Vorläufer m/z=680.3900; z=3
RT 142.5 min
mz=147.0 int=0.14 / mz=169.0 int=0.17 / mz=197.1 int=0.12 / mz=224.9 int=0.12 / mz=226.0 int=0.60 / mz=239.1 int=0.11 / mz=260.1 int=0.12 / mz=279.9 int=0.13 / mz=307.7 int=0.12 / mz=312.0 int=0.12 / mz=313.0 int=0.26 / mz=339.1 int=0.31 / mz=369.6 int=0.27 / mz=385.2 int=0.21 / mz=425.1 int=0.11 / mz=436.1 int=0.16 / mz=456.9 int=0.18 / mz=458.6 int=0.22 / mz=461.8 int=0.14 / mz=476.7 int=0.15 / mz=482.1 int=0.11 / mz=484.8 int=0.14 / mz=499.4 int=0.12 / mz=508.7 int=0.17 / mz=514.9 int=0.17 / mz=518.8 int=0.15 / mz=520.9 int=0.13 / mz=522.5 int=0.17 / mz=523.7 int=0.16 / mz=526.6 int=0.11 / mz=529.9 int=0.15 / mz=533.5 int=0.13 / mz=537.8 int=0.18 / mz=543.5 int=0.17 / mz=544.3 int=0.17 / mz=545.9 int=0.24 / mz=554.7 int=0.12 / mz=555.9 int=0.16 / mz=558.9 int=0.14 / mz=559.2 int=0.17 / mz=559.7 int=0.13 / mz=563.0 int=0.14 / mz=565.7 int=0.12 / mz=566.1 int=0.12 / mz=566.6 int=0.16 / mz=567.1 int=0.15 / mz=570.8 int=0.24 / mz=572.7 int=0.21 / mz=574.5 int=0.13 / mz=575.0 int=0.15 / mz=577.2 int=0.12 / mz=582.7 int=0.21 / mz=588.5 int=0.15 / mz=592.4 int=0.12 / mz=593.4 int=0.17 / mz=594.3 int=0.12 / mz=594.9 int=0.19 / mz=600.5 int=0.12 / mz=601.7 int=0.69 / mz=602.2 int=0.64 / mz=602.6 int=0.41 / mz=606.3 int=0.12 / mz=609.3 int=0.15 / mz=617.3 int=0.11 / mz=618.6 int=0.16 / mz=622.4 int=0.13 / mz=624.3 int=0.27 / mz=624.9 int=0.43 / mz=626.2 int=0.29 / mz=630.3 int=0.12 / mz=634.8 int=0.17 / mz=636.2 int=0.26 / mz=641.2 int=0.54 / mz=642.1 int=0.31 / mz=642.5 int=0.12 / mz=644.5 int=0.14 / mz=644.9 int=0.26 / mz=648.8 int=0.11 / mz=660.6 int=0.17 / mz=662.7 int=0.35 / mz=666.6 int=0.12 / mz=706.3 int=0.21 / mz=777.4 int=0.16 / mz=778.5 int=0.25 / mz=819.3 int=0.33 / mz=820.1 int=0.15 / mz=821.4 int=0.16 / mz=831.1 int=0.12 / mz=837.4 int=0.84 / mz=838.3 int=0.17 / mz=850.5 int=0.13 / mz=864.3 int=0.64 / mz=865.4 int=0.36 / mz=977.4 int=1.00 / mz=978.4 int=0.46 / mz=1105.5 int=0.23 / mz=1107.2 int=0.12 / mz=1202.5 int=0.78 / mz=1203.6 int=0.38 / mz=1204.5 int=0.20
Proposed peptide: QKAEALPVPQLSAFDALLK
Probability correct: 0.99
Formula: C94H155N23O27; Monoisotopic mass: 2038.1463 Da; Precursor error: +0.9 ppm; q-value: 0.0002; Protein match: Pyruvate dehydrogenase E1 component (pdhA, Q59097); Protein positions: 473-491; Species: Cupriavidus necator; Order not fixed by the main ion series: Q1-L6, D15-L17
Assigned peaks: {"y1": 147.0, "y2": 260.1, "y5": 559.2, "y6": 706.3, "y7": 777.4, "y8": 864.3, "y9": 977.4, "y10": 1105.5, "y11": 1202.5, "y11^2+": 601.7, "b6": 641.2, "b7^2+": 369.6, "b8": 837.4, "b11^2+": 588.5, "b8-H2O": 819.3, "b8 isotope": 838.3, "y8 isotope": 865.4, "y9 isotope": 978.4, "y11 isotope": 1203.6}

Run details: The biological material was derived from Cupriavidus necator H16. Experimental condition: strain: H16 (ATCC 17699); material: cell pellet; medium: defined minimal medium DSM 55 modified. Protein cleavage by trypsin. Instrument of acquisition: Orbitrap Fusion Lumos. The fragment scans are low resolution (about ±0.5 m/z).